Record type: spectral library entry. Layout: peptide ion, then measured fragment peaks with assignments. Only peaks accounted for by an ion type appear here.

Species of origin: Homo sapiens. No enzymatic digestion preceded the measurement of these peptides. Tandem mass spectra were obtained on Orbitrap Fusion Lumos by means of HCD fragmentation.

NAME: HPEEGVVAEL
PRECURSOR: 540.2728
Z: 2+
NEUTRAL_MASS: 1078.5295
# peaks
{110.07, 5} "H immonium"
{132.10, 38} "y1"
{143.12, 3} "internal VA-CO"
{171.11, 7} "internal VA"
{173.09, 13} "internal AE-CO"
{201.09, 45} "internal AE"
{227.10, 3} "internal PE"
{235.12, 24} "b2"
{243.13, 62} "y2-H2O"
{261.14, 9} "y2"
{300.15, 6} "internal VAE"
{314.17, 4} "y3-H2O"
{325.15, 5} "b6++"
{332.18, 6} "y3"
{346.15, 11} "b3-H2O"
{356.14, 3} "internal PEE"
{374.69, 11} "b7++"
{410.20, 5} "b8++"
{493.20, 4} "b4"
{512.24, 11} "internal PEEGV"
{522.23, 7} "a5"
{550.23, 10} "b5"
{611.30, 8} "internal PEEGVV"
{621.30, 12} "a6"
{631.28, 19} "b6-H2O"
{649.29, 83} "b6"
{720.37, 12} "a7"
{730.35, 27} "b7-H2O"
{748.36, 100} "b7"
{791.41, 13} "a8"
{801.39, 24} "b8-H2O"
{819.40, 78} "b8"
{920.45, 6} "a9"
{930.43, 18} "b9-H2O"
{948.44, 38} "b9"
//
Probability: 99%

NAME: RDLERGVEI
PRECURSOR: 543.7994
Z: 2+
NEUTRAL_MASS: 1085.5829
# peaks
{132.10, 6} "y1"
{243.13, 21} "y2-H2O"
{261.14, 4} "y2"
{272.14, 17} "b2"
{335.69, 17} "b5++"
{355.68, 9} "b6-NH3++"
{364.20, 4} "b6++"
{405.22, 4} "b7-NH3++"
{413.73, 7} "b7++"
{469.74, 7} "b8-NH3++"
{478.25, 50} "b8++"
{514.27, 16} "b4"
{534.80, 11} "prec-H2O++"
{535.29, 100} "prec-NH3++"
{573.34, 11} "y5"
{653.34, 5} "b5-NH3"
{702.38, 6} "y6"
{710.36, 21} "b6-NH3"
{809.43, 27} "b7-NH3"
{815.47, 26} "y7"
{930.49, 18} "y8"
{938.47, 14} "b8-NH3"
//
Probability: 99%

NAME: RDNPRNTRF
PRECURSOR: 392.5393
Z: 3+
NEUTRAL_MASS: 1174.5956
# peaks
{112.09, 11} "R-NH3 immonium"
{120.08, 39} "F immonium"
{166.09, 21} "y1"
{255.11, 15} "b2-NH3"
{272.14, 98} "b2"
{305.16, 9} "y2-NH3"
{320.17, 18} "b5++"
{322.19, 30} "y2"
{358.18, 27} "a3"
{369.15, 24} "b3-NH3"
{377.19, 13} "b6++"
{386.18, 100} "b3"
{386.86, 43} "prec-NH3+++"
{387.20, 37} "y6-NH3++"
{395.72, 27} "y6++"
{423.24, 14} "y3"
{427.71, 17} "b7++"
{444.23, 18} "y7-NH3++"
{452.74, 82} "y7++"
{497.25, 15} "b8-NH3++"
{510.26, 34} "y8++"
{520.25, 13} "y4-NH3"
{537.28, 74} "y4"
{676.35, 19} "y5-NH3"
{773.41, 20} "y6-NH3"
//
Probability: 99%